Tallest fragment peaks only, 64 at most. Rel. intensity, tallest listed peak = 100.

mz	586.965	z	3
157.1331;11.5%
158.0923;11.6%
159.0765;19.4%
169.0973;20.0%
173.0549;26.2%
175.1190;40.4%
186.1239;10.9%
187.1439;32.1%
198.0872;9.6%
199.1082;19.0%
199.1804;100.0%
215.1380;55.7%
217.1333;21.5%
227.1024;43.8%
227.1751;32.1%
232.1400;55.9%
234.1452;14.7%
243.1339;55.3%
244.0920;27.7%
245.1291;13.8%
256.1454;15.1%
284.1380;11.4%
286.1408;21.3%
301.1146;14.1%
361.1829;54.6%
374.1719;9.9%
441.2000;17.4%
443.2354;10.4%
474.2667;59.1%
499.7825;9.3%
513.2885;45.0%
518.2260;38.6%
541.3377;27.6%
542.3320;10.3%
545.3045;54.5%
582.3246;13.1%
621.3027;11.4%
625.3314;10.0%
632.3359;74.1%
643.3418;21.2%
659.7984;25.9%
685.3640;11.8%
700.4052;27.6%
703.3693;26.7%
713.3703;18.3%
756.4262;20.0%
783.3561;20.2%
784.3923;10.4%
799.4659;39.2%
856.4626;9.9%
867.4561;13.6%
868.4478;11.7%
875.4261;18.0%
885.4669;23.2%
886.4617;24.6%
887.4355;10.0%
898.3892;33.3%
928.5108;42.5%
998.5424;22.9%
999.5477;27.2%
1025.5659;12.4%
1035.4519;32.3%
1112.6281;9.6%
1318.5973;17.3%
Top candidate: LLTLPWHDYSEQTR - probable
Calculated mass: 1757.8737 Da | Cleavages seen: 6 of 13 | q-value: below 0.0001 | Species: Cupriavidus metallidurans | Neutral mass: 1757.873 Da
Fragment matches: 158.0923 [y(1)-17], 175.1190 [y(1)], 199.1804 [a(2)], 227.1751 [b(2)], 518.2260 [y(8)(2+)], 659.7984 [y(10)(2+)], 783.3561 [y(6)], 898.3892 [y(7)], 1035.4519 [y(8)], 1318.5973 [y(10)]

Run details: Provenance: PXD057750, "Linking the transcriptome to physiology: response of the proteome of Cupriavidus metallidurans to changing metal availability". This one is from Cupriavidus metallidurans CH34. Sample conditions: medium: Tris-buffered mineral salt medium with sodium gluconate. enzyme=trypsin. The spectra come from Orbitrap Exploris 480, and fragmentation was by HCD.